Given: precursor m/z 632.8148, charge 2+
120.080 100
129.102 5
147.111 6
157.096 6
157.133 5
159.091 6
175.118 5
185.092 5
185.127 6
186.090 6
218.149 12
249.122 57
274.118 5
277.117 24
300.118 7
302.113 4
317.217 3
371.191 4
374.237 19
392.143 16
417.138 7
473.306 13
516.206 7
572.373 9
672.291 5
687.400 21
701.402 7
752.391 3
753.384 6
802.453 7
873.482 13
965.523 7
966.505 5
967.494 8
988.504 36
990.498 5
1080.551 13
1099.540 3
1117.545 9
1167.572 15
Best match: FEDNKDEIVR 90%
Chemical formula: C54H85N15O20; Precursor error: +4.4 ppm; Explained intensity: 53%; Backbone bonds with an ion: 4 of 9; Organism: Caenorhabditis elegans; Precursor neutral mass: 1263.615 Da; Residues the ladder does not order: N4-V9
Fragment matches:
120.080 100 immonium F
129.102 5 n/a
147.111 6 n/a
157.096 6 n/a
157.133 5 n/a
159.091 6 n/a
175.118 5 y1
185.092 5 n/a
185.127 6 n/a
186.090 6 n/a
218.149 12 n/a
249.122 57 a2
274.118 5 n/a
277.117 24 b2
300.118 7 n/a
302.113 4 n/a
317.217 3 n/a
371.191 4 n/a
374.237 19 n/a
392.143 16 b3
417.138 7 n/a
473.306 13 n/a
516.206 7 n/a
572.373 9 n/a
672.291 5 n/a
687.400 21 n/a
701.402 7 n/a
752.391 3 n/a
753.384 6 n/a
802.453 7 n/a
873.482 13 y7
965.523 7 n/a
966.505 5 n/a
967.494 8 n/a
988.504 36 y8
990.498 5 n/a
1080.551 13 n/a
1099.540 3 y9-H2O
1117.545 9 y9
1167.572 15 n/a

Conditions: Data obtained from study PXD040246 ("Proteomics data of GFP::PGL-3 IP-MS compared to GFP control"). The sample was obtained from Caenorhabditis elegans. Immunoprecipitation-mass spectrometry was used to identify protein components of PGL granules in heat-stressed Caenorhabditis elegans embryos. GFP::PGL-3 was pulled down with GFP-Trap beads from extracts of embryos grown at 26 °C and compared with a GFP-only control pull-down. The sample: material: embryos; treatment: heat stress (26 °C); extract: GFP-Trap immunoprecipitation. Proteins were proteolysed with trypsin. Tandem mass spectra were obtained on Orbitrap Exploris 480 by means of HCD fragmentation.